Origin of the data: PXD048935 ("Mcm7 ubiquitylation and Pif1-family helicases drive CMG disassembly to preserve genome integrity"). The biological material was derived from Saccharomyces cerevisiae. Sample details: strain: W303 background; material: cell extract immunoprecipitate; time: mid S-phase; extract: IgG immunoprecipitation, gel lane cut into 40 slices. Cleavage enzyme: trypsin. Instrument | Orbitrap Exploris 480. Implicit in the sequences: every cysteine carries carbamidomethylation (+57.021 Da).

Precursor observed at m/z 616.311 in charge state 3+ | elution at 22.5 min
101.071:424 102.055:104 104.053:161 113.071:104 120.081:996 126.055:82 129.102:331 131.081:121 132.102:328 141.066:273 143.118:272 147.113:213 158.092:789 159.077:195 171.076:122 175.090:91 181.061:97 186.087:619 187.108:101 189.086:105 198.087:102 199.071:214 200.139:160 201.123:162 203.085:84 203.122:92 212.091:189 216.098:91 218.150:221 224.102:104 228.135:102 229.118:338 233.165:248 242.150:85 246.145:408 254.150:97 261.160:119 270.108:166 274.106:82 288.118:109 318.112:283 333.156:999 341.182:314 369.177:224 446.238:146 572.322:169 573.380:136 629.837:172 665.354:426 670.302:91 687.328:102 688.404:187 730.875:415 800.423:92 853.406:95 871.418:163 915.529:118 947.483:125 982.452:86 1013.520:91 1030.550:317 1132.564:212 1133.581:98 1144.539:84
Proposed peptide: ESAVMADIDNIDKQVAK
Posterior probability: 0.99
Formula: C77H131N21O29S | Calculated mass: 1845.9142 Da | Share of listed intensity explained: 34% | Observed mass: 1845.911 Da
Marked peaks: Imm-Q 101.071, a1 102.055, Imm-M 104.053, y1-H2O 129.102, y1 147.113, a2 189.086, b2-H2O 199.071, y2-H2O 200.139, y2-NH3 201.123, y2 218.150, b3-H2O 270.108, b3 288.118, internal MAD 318.112, b4-H2O 369.177, y10++ 572.322, y11++ 629.837, y12++ 665.354, y6 688.404, y13++ 730.875, y8 915.529, y9-NH3 1013.520, y9 1030.550